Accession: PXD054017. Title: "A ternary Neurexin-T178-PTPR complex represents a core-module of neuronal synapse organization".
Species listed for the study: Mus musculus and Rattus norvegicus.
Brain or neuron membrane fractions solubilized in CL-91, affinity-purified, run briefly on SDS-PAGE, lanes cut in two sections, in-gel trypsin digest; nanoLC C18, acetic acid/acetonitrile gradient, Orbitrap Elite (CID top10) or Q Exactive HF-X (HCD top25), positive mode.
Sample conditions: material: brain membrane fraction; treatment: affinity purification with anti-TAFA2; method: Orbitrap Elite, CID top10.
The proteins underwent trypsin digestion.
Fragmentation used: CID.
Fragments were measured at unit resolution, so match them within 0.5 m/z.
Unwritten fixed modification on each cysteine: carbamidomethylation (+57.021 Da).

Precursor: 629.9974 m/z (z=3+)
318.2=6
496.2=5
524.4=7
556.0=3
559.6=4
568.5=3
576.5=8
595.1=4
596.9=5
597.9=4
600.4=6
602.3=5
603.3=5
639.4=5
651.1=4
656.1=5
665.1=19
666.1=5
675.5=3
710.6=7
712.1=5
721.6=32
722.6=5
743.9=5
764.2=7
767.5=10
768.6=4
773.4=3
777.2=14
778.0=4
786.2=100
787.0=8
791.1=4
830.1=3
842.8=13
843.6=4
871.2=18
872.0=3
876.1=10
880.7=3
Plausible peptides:
* M[Oxidation]GIEILSFTIKDVYDK - 0.99
PTMs: oxidation on M1
Chemical formula: C86H138N18O27S
Error: +0.2 ppm
Neutral mass: 1886.970 Da
Residues the ladder does not order: L6-T9, V13-K16
Peak labels:
318.2=6 = b3
496.2=5 = none
524.4=7 = y4
556.0=3 = none
559.6=4 = none
568.5=3 = none
576.5=8 = none
595.1=4 = none
596.9=5 = none
597.9=4 = none
600.4=6 = none
602.3=5 = none
603.3=5 = none
639.4=5 = y5
651.1=4 = none
656.1=5 = none
665.1=19 = y11^2+
666.1=5 = none
675.5=3 = none
710.6=7 = none
712.1=5 = none
721.6=32 = y12^2+
722.6=5 = none
743.9=5 = none
764.2=7 = none
767.5=10 = y6
768.6=4 = y6 iso1
773.4=3 = none
777.2=14 = y13-H2O^2+
778.0=4 = none
786.2=100 = y13^2+
787.0=8 = none
791.1=4 = none
830.1=3 = none
842.8=13 = y14^2+
843.6=4 = none
871.2=18 = y15^2+
872.0=3 = none
876.1=10 = none
880.7=3 = y7